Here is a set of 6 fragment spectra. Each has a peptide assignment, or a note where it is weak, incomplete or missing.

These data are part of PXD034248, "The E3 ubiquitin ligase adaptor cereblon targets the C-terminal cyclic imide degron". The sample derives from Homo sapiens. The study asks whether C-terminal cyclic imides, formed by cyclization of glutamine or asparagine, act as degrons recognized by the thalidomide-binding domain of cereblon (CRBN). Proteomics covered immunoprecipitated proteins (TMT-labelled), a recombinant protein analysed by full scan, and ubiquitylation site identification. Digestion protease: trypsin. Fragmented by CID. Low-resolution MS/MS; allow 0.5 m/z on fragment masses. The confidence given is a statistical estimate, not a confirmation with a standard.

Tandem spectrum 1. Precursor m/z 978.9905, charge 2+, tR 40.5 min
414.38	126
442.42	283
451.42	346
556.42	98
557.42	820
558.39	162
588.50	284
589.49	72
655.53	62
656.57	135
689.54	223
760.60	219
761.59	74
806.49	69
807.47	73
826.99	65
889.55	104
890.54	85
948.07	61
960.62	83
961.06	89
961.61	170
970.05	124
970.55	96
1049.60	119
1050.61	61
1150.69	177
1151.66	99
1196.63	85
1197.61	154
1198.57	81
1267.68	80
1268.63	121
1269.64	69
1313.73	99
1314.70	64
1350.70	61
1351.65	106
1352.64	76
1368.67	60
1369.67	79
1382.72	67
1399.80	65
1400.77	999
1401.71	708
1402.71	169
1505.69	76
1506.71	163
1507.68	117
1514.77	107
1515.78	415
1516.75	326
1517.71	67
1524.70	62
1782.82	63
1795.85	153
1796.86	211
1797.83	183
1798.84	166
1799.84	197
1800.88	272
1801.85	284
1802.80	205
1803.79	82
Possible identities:
1. [+304.2071]-HN[+0.9840]SYTC[+57.0215]EATHK[+304.2071]: confident
Formula: C71[13C]14H131N19[15N]4O27S
Theoretical neutral mass: 1955.9657 Da
Backbone bonds with an ion: 10 of 10
Measured neutral mass: 1955.966 Da
Fragment matches:
- 451.42: y1+
- 588.50: y2+
- 689.54: y3+
- 760.60: y4+
- 889.55: y5+
- 1049.60: y6+
- 1150.69: y7+
- 1313.73: y8+
- 1400.77: y9+
- 1515.78: y10+
- 442.42: b1+
- 557.42: b2+
- 807.47: b4+
- 1197.61: b7+
- 1268.63: b8+
- 1369.67: b9+
- 1506.71: b10+
- 1382.72: y9-H2O+
- 1351.65: b9-H2O+
- 414.38: a1+
- 970.05: precursor-H2O++
- 558.39: b2+ 13C
- 589.49: y2+ 13C
- 761.59: y4+ 13C
- 1151.66: y7+ 13C
- 1198.57: b7+ 13C
- 1269.64: b8+ 13C
- 1314.70: y8+ 13C
- 1401.71: y9+ 13C
- 1507.68: b10+ 13C
- 1516.75: y10+ 13C

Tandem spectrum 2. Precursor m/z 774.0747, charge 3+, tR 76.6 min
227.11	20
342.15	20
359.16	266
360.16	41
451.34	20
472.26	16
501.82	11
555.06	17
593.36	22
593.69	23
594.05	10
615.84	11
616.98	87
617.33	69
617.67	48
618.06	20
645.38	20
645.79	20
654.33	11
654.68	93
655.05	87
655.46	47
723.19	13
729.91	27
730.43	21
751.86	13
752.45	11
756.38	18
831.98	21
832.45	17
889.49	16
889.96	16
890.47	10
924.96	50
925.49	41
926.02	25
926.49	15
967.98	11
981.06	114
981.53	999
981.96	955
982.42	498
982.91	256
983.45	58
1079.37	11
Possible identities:
1. [+304.2071]-SHC[+57.0215]IAEVEK[+304.2071]DAIPEN: probable
Formula: C87[13C]14H164N22[15N]4O33S
Theoretical neutral mass: 2319.2026 Da
Backbone bonds with an ion: 3 of 14
Measured neutral mass: 2319.202 Da
Fragment matches:
- 359.16: y3+
- 831.98: b9++
- 924.96: b11++
- 616.98: b11+++
- 981.53: b12++
- 654.68: b12+++
- 360.16: y3+ 13C

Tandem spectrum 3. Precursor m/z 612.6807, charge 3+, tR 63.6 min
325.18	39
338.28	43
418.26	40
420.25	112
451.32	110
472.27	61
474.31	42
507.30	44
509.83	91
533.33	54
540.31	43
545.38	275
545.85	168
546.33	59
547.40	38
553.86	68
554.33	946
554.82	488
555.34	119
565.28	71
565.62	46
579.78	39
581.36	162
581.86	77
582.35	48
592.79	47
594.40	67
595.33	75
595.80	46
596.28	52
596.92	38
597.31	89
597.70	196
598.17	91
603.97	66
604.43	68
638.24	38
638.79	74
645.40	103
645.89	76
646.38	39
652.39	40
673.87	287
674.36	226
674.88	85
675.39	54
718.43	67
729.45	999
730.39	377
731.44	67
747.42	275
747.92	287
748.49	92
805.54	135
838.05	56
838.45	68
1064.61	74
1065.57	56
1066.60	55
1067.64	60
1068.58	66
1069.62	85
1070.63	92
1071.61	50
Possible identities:
1. AASIFGGAK[+304.2071]PVDTAAR: confident
Formula: C75[13C]7H135N21[15N]2O24
Theoretical neutral mass: 1835.0226 Da
Backbone bonds with an ion: 8 of 15
Measured neutral mass: 1835.020 Da
Fragment matches:
- 418.26: y4+
- 533.33: y5+
- 729.45: y7+
- 581.36: y8++
- 645.40: y10++
- 673.87: y11++
- 747.92: y12++
- 604.43: b7+
- 338.28: b8++
- 554.33: b9++
- 652.39: b11++
- 325.18: b4-H2O+
- 472.27: b5-H2O+
- 545.38: b9-H2O++
- 730.39: y7+ 13C

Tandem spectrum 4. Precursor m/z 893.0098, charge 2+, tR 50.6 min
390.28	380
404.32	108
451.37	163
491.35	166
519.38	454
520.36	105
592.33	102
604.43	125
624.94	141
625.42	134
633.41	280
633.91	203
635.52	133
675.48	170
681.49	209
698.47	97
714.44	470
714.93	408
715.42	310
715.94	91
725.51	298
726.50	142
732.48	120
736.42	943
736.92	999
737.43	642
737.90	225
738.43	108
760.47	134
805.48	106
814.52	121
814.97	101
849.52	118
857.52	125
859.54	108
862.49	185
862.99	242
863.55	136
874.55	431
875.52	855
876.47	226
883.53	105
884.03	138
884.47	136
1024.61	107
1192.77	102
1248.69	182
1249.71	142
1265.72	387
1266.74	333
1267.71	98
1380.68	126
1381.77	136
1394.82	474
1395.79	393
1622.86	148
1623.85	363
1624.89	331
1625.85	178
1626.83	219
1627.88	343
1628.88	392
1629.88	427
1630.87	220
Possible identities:
1. [+304.2071]-VDQLK[+304.2071]SDQSR with an M+1 precursor: confident
Formula: C63[13C]14H132N18[15N]4O25
Theoretical neutral mass: 1783.0085 Da
Backbone bonds with an ion: 5 of 9
Measured neutral mass: 1784.005 Da (M+1 peak)
Fragment matches:
- 390.28: y3+
- 592.33: y5+
- 1024.61: y6+
- 1265.72: y8+
- 633.41: y8++
- 1380.68: y9+
- 404.32: b1+
- 519.38: b2+
- 760.47: b4+
- 1192.77: b5+
- 1394.82: b7+
- 1248.69: y8-NH3+
- 491.35: a2+
- 732.48: a4+
- 883.53: precursor-H2O++
- 520.36: b2+ 13C
- 1249.71: y8-NH3+ 13C
- 1266.74: y8+ 13C
- 1381.77: y9+ 13C
- 1395.79: b7+ 13C

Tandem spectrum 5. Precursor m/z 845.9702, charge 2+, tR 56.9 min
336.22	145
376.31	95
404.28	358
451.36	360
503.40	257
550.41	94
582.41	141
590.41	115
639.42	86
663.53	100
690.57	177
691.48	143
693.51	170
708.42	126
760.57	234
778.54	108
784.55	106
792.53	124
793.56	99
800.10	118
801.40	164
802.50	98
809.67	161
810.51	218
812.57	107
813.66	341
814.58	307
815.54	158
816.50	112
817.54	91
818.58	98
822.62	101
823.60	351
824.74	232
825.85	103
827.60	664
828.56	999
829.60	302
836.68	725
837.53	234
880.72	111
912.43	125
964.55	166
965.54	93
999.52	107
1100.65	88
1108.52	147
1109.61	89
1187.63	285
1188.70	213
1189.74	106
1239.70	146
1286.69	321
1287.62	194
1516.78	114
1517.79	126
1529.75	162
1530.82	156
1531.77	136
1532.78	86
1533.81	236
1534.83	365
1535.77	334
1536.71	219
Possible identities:
1. [+304.2071]-VVSTSGEQM[+15.9949]K[+304.2071] with an M+1 precursor: confident
Formula: C59[13C]14H126N14[15N]4O24S
Theoretical neutral mass: 1688.9264 Da
Backbone bonds with an ion: 7 of 9
Measured neutral mass: 1689.926 Da (M+1 peak)
Fragment matches:
- 451.36: y1+
- 912.43: y5+
- 999.52: y6+
- 1100.65: y7+
- 1187.63: y8+
- 1286.69: y9+
- 404.28: b1+
- 503.40: b2+
- 590.41: b3+
- 691.48: b4+
- 778.54: b5+
- 964.55: b7+
- 1239.70: b9+
- 708.42: y3-H2O+
- 760.57: b5-H2O+
- 376.31: a1+
- 663.53: a4+
- 836.68: precursor-H2O++
- 965.54: b7+ 13C
- 1188.70: y8+ 13C
- 1287.62: y9+ 13C

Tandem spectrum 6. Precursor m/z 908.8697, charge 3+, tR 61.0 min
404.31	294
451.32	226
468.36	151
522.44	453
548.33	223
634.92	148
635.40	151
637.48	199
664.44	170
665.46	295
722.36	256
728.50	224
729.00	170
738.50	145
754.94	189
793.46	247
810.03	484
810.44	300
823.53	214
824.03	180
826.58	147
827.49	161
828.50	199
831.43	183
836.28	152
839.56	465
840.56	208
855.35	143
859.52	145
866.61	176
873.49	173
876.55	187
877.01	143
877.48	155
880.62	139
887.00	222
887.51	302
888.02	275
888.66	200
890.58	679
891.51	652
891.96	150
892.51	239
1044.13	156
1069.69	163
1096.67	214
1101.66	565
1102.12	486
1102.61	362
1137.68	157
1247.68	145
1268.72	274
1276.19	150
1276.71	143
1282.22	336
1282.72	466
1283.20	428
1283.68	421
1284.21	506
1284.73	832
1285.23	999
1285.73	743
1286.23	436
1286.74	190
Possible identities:
1. [+304.2071]-K[+304.2071]ETEGDVTSVK[+304.2071]DAK[+304.2071] with an M+1 precursor: likely
Measured neutral mass: 2723.587 Da (M+1 peak)
Fragment matches:
- 451.32: y1+
- 522.44: y2+
- 637.48: y3+
- 1069.69: y4+
- 728.50: y8++
- 866.61: b2+
- 1096.67: b4+
- 1268.72: b6+
- 634.92: b6++
- 1044.13: b11++
- 1101.66: b12++